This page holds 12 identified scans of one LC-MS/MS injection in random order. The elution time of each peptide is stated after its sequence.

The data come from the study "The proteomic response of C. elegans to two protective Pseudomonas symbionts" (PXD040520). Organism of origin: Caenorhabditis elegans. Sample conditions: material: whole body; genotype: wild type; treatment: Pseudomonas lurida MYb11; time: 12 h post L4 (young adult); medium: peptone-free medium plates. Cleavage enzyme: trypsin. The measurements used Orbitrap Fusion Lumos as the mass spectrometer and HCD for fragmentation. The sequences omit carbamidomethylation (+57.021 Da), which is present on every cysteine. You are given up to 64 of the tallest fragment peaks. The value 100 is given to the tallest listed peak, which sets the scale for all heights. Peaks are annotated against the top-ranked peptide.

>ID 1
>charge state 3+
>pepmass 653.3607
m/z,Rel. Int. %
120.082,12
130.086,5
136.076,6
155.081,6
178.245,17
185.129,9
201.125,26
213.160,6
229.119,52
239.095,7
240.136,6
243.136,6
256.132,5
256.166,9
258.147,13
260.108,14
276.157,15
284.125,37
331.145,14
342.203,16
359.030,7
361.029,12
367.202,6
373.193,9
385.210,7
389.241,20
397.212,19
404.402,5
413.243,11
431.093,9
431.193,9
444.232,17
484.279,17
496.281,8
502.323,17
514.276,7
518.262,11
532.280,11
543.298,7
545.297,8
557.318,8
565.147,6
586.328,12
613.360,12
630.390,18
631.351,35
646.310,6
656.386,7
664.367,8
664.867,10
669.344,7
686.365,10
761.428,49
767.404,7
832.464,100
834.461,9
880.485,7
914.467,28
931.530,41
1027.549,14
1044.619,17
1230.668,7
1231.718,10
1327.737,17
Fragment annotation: F immonium = 120.082, y1-NH3 = 130.086, PG internal = 155.081, LA internal = 185.129, a2 = 201.125, LV internal = 213.160, b2 = 229.119, EL internal = 243.136, LAA internal = 256.166, y2-H2O = 258.147, MQ internal = 260.108, y2 = 276.157, PGE internal = 284.125, AMQ internal = 331.145, b3 = 342.203, MQL internal = 373.193, ELAA internal = 385.210, y3 = 389.241, PGEL internal = 397.212, b4 = 413.243, FPGE internal = 431.193, AMQL internal = 444.232, b5 = 484.279, PGELV internal = 496.281, y4 = 502.323, y5-NH3 = 613.360, y5 = 630.390, b6 = 631.351, y12++ = 664.367, y12++ isotope = 664.867, y6 = 761.428, b8-H2O = 767.404, y7 = 832.464, b9 = 914.467, y8 = 931.530, b10 = 1027.549, y9 = 1044.619, y11 = 1230.668, y12 = 1327.737
Plausible peptides:
  VELAAFPGELVAMQLIEK 0.99
Retention time: 164.7 min

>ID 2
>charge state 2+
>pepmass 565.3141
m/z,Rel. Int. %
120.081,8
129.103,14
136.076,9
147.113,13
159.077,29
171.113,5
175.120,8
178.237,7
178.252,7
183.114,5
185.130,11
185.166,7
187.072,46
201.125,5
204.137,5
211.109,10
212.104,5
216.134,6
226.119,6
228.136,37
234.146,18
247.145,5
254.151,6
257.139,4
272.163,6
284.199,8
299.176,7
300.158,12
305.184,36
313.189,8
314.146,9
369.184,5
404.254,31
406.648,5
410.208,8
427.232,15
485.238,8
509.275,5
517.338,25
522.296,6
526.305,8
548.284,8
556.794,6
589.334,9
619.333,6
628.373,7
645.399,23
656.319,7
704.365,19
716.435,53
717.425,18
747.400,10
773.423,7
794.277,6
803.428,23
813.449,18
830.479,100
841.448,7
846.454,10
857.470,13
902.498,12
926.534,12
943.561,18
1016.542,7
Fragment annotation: y1-H2O = 129.103, y1 = 147.113, a2 = 159.077, VA internal = 171.113, AL internal = 185.130, b2 = 187.072, y2-H2O = 216.134, LN internal = 228.136, y2 = 234.146, a3 = 272.163, IVA internal = 284.199, ALN internal = 299.176, b3 = 300.158, y3 = 305.184, AQI internal = 313.189, NAQ internal = 314.146, y4 = 404.254, LNAQ internal = 427.232, b5 = 485.238, y5 = 517.338, y6-NH3 = 628.373, y6 = 645.399, y7 = 716.435, y8-NH3 = 813.449, y8 = 830.479, y9-NH3 = 926.534, y9 = 943.561
Plausible peptides:
  DALNAQIVASK 0.99
Retention time: 76.5 min

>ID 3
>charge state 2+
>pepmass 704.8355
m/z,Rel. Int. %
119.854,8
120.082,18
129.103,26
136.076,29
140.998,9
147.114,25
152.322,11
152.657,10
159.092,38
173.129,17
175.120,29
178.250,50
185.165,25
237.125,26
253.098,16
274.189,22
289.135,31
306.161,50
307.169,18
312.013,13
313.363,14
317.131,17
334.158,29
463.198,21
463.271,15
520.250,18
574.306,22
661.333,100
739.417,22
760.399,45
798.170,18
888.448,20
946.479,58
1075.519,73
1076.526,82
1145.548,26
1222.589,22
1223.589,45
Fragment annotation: F immonium = 120.082, W immonium = 159.092, y1 = 175.120, y2 = 274.189, a2 = 306.161, b2 = 334.158, b3 = 463.198, y5 = 574.306, y6 = 661.333, y7 = 760.399, y8 = 946.479, y9 = 1075.519, y9 isotope = 1076.526, y10 = 1222.589
Plausible peptides:
  WFEWVSGNEVR 0.99
Retention time: 128.8 min

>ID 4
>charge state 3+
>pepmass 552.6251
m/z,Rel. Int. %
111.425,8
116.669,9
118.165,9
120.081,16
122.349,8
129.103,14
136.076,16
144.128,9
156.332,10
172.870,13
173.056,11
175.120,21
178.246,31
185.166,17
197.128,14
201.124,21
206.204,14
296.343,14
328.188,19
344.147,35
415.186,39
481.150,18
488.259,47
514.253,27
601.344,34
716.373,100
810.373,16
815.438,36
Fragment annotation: y1 = 175.120, VDL internal = 328.188, b3 = 344.147, b4 = 415.186, y4 = 488.259, b5 = 514.253, y5 = 601.344, y6 = 716.373, y7 = 815.438
Plausible peptides:
  DDLAVVDLVDIAQNR 0.99
Retention time: 152.8 min

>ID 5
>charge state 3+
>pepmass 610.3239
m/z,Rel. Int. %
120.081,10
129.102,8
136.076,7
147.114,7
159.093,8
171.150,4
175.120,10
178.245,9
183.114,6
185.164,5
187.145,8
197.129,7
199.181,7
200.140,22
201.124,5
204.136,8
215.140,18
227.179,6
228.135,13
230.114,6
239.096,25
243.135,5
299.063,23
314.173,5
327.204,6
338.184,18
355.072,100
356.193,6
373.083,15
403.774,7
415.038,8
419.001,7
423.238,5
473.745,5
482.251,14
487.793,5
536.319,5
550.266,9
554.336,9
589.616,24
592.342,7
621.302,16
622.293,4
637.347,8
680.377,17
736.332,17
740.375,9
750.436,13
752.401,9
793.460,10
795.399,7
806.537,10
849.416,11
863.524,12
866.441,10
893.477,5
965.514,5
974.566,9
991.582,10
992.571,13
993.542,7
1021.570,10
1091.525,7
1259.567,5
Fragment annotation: Y immonium = 136.076, y1 = 175.120, a2 = 200.140, b2 = 228.135, b3 = 327.204, y2 = 338.184, GGQI internal = 356.193, b4-H2O = 423.238, b5-H2O = 536.319, y4 = 550.266, b5 = 554.336, y5 = 621.302, y6 = 736.332, y7 = 849.416, y10 = 1091.525
Plausible peptides:
  NLVNLIAGGQIDAPDYR 0.99
Retention time: 139.4 min

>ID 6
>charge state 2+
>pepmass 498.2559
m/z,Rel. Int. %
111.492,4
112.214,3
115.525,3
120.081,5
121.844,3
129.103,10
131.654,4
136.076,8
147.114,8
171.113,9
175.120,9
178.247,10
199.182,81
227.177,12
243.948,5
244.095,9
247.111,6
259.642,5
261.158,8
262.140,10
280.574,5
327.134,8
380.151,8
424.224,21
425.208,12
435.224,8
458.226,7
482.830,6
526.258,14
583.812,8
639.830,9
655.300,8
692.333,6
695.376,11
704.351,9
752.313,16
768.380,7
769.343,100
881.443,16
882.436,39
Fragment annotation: y1-H2O = 129.103, Y immonium = 136.076, y1 = 147.114, a2 = 199.182, b2 = 227.177, NE internal = 244.095, y2 = 262.140, TYD internal = 380.151, y3 = 425.208, INET internal = 458.226, y4 = 526.258, y5 = 655.300, y6-NH3 = 752.313, y6 = 769.343, y7 = 882.436
Plausible peptides:
  LINETYDK 0.99
Retention time: 48.6 min

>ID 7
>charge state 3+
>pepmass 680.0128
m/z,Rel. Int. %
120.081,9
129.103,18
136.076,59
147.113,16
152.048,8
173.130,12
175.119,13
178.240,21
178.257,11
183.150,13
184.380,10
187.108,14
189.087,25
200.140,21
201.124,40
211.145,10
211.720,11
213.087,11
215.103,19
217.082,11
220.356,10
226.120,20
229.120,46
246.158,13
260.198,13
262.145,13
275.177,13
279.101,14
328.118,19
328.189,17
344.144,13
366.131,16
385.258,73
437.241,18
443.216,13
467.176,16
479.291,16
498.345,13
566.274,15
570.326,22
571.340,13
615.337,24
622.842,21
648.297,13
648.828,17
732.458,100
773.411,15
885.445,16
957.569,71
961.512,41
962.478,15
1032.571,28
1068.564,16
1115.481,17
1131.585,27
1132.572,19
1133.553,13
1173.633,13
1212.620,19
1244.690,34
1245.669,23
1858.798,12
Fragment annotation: Y immonium = 136.076, y1 = 175.119, b2 = 189.087, VEV internal = 328.189, DVE internal = 344.144, SYD internal = 366.131, y3 = 385.258, DVEV internal = 443.216, b4 = 467.176, y8++ = 479.291, y4 = 498.345, y11++ = 622.842, y6 = 732.458, y8 = 957.569, y10 = 1173.633, y11 = 1244.690
Plausible peptides:
  TSYDVEVADTPQPHIPIR 0.99
Retention time: 106.3 min

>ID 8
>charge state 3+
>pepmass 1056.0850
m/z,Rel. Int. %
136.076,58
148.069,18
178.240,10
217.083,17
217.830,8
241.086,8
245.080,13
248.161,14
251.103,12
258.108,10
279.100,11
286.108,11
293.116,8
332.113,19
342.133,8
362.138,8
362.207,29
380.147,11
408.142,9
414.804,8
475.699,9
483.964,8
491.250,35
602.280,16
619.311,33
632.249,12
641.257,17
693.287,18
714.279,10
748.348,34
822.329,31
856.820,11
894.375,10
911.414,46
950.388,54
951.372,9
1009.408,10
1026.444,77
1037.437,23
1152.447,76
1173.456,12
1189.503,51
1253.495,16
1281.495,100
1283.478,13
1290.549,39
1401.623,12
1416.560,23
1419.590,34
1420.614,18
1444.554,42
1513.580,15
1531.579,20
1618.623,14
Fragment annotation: Y immonium = 136.076, SE internal = 217.083, DE internal = 245.080, y2 = 248.161, YS internal = 251.103, EQ internal = 258.108, YD internal = 279.100, b2 = 293.116, SDE internal = 332.113, EYS-H2O internal = 362.138, y3 = 362.207, EYS internal = 380.147, DEY internal = 408.142, b7++ = 475.699, y4 = 491.250, y5-NH3 = 602.280, y5 = 619.311, b10-H2O++ = 632.249, b10++ = 641.257, b5 = 693.287, b11-NH3++ = 714.279, y6 = 748.348, b6 = 822.329, y7-NH3 = 894.375, y7 = 911.414, b7 = 950.388, y8-NH3 = 1009.408, y8 = 1026.444, b8 = 1037.437, b9 = 1152.447, y9 = 1189.503, a10 = 1253.495, b10 = 1281.495, y10 = 1290.549, a11 = 1416.560, y11 = 1419.590, b11 = 1444.554, b12-H2O = 1513.580, b12 = 1531.579, b13 = 1618.623
Plausible peptides:
  YERDEEQSDEYSSEETYDYEQENTK 0.99
Retention time: 72.5 min

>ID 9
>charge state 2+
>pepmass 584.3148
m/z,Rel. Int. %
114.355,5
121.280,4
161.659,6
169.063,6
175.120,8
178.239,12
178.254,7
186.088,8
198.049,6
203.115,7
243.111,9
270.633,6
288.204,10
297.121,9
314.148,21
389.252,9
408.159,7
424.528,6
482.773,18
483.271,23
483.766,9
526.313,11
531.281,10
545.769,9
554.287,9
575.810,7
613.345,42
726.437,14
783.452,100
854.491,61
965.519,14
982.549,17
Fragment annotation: b2-NH3 = 169.063, y1 = 175.120, b2 = 186.088, NQ internal = 243.111, y2 = 288.204, b3-NH3 = 297.121, b3 = 314.148, y3 = 389.252, y9-H2O++ = 482.773, y9-NH3++ = 483.271, y4 = 526.313, precursor-NH3++ = 575.810, y5 = 613.345, y6 = 726.437, y7 = 783.452, y8 = 854.491, y9-NH3 = 965.519, y9 = 982.549
Plausible peptides:
  ANQAGLSHTIR 0.99
Retention time: 38.0 min

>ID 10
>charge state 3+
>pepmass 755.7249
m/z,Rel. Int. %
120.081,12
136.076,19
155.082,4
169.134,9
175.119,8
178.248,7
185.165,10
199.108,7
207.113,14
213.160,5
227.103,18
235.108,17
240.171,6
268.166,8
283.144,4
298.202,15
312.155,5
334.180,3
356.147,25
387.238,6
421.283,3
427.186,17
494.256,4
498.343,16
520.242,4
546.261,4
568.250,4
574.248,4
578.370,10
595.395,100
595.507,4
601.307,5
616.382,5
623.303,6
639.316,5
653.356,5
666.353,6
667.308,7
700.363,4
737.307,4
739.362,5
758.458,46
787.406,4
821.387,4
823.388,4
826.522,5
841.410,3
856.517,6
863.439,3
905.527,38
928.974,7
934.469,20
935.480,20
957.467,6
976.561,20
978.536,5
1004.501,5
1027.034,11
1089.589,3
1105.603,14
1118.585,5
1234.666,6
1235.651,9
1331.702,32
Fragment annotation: F immonium = 120.081, Y immonium = 136.076, PG internal = 155.082, y1 = 175.119, PE-CO internal = 199.108, a2 = 207.113, PE internal = 227.103, b2 = 235.108, PGI internal = 268.166, y5++ = 298.202, b3 = 334.180, PEE internal = 356.147, PPII internal = 421.283, PEEA internal = 427.186, y4 = 498.343, b5 = 520.242, PEEAF internal = 574.248, y5-NH3 = 578.370, y5 = 595.395, PGIPEE internal = 623.303, a6 = 639.316, y11++ = 666.353, b6 = 667.308, y6 = 758.458, b8 = 821.387, y7 = 905.527, y16-H2O++ = 928.974, b9 = 934.469, b9 isotope = 935.480, y8 = 976.561, y9 = 1105.603, y10 = 1234.666, y11 = 1331.702
Plausible peptides:
  AYVGEFPGIPEEAFYPPIIR 0.99
Retention time: 157.6 min

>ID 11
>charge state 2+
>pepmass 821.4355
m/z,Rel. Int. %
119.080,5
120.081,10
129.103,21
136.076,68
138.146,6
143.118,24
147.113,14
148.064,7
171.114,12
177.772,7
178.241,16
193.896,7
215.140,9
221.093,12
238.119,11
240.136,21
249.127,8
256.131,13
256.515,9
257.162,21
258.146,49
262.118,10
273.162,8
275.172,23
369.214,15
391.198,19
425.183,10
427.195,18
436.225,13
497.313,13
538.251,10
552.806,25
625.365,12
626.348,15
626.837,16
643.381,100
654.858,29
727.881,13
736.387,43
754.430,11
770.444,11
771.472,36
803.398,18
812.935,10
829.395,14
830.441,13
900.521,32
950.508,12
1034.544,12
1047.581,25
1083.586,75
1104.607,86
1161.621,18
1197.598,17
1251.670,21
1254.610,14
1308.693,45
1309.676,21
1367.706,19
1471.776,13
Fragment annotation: F immonium = 120.081, y1-H2O = 129.103, Y immonium = 136.076, a2 = 143.118, y1 = 147.113, b2 = 171.114, YG internal = 221.093, PSA-H2O internal = 238.119, PSA internal = 256.131, y2-H2O = 257.162, y2-NH3 = 258.146, GFG internal = 262.118, y2 = 275.172, PSAI internal = 369.214, b4 = 391.198, YGFG internal = 425.183, y10++ = 552.806, y6-H2O = 625.365, y11++ = 626.348, y6 = 643.381, y12++ = 654.858, y13-NH3++ = 727.881, y13++ = 736.387, y7 = 771.472, precursor-NH3++ = 812.935, y8 = 900.521, y9 = 1047.581, y10 = 1104.607, y11 = 1251.670, b12 = 1254.610, y12 = 1308.693, b13 = 1367.706, y13 = 1471.776
Plausible peptides:
  GIYGFGFEKPSAIQK 0.99
Retention time: 108.3 min

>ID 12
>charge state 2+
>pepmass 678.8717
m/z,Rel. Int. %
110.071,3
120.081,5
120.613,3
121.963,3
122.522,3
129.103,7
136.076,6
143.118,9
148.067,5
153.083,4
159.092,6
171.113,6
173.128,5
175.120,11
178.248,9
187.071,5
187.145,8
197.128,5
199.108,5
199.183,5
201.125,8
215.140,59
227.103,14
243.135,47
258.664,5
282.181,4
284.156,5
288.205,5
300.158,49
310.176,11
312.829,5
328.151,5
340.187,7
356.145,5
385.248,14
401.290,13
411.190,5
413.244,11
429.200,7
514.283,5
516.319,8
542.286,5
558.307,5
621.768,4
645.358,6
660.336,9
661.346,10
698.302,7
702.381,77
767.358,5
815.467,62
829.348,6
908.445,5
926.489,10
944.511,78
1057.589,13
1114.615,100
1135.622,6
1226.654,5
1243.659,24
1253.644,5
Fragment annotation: GL-CO internal = 143.118, GL internal = 171.113, y1 = 175.120, EG internal = 187.071, a2 = 215.140, b2 = 243.135, y2 = 288.205, b3 = 300.158, a4 = 385.248, y3 = 401.290, b4 = 413.244, EGLE internal = 429.200, y4 = 516.319, b5 = 542.286, y5 = 645.358, y6 = 702.381, y7 = 815.467, y8 = 944.511, y9 = 1057.589, y10 = 1114.615, y11 = 1243.659
Plausible peptides:
  IEGLELGEDILR 0.99
Retention time: 136.2 min